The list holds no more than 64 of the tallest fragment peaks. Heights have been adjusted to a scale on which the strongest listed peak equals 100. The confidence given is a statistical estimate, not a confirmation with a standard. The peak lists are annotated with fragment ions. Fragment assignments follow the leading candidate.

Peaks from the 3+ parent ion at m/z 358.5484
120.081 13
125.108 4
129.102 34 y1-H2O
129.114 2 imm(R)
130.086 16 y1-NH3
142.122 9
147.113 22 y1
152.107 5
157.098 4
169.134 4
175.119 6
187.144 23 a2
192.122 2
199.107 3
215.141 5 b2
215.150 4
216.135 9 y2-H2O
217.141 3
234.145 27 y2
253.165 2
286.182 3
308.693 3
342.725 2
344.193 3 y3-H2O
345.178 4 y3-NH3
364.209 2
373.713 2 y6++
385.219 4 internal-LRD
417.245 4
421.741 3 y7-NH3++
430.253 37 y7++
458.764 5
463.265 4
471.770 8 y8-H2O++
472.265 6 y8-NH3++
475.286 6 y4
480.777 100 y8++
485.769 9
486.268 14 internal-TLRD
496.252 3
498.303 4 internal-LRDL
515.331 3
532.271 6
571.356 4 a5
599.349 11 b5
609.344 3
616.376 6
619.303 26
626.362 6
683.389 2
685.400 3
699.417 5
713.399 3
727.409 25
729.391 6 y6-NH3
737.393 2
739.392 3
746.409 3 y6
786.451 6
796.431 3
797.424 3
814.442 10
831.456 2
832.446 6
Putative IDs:
1. LTLRDLQSK - 99%
Modified residues: none; Precursor mass error: -0.6 ppm; Intensity explained: 62%; Backbone bonds with an ion: 6 of 8; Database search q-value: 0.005; Species: Mus musculus; Precursor neutral mass: 1072.623 Da; Order not shown by the fragments: R4-D5, L6-Q7

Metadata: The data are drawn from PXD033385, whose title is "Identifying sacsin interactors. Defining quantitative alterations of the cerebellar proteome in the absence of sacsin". The study covers Homo sapiens and Mus musculus. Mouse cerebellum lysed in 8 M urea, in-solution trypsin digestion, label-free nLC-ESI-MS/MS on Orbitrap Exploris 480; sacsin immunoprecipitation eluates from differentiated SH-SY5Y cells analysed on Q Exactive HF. Sample conditions: strain: C57BL/6; material: cerebellum; genotype: wild type; extract: whole tissue lysate (8 M urea); method: Orbitrap Exploris 480. Cleavage enzyme: trypsin. Precursor fragmentation: HCD.